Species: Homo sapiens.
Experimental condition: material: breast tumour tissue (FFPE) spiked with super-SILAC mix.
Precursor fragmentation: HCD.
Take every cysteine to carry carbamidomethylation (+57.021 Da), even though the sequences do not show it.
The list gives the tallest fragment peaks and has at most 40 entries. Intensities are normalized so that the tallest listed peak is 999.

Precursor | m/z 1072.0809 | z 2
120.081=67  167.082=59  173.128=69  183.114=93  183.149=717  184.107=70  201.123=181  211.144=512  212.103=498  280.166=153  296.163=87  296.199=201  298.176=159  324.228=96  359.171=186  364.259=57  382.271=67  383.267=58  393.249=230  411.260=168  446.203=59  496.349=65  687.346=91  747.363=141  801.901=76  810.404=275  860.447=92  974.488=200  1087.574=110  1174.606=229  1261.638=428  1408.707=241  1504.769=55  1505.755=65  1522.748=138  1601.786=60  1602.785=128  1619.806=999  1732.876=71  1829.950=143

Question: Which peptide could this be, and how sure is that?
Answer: ISLPLPNFSSLNLRETNLD (99%)

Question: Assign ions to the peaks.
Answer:
ion	m/z
imm. F	120.081
a_2	173.128
b_2-H2O	183.114
int LP-CO	183.149
int PN-CO	184.107
b_2	201.123
int LP	211.144
int PN	212.103
int SLP-H2O	280.166
b_3-H2O	296.199
int SLP	298.176
int LPL	324.228
int PNF	359.171
a_4	383.267
b_4-H2O	393.249
b_4	411.260
int PNFS	446.203
y_6	747.363
y_14²⁺	810.404
y_7	860.447
y_8	974.488
y_9	1087.574
y_10	1174.606
y_11	1261.638
y_12	1408.707
y_13	1522.748
y_14-H2O	1601.786
y_14-NH3	1602.785
y_14	1619.806
y_15	1732.876
y_16	1829.950

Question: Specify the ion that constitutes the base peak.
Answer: m/z 1619.806 is assigned as y_14, that is, the last 14 residues (PNFSSLNLRETNLD), charge 1+.

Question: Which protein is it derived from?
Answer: Vimentin (VIM, P08670), residues 411 to 429.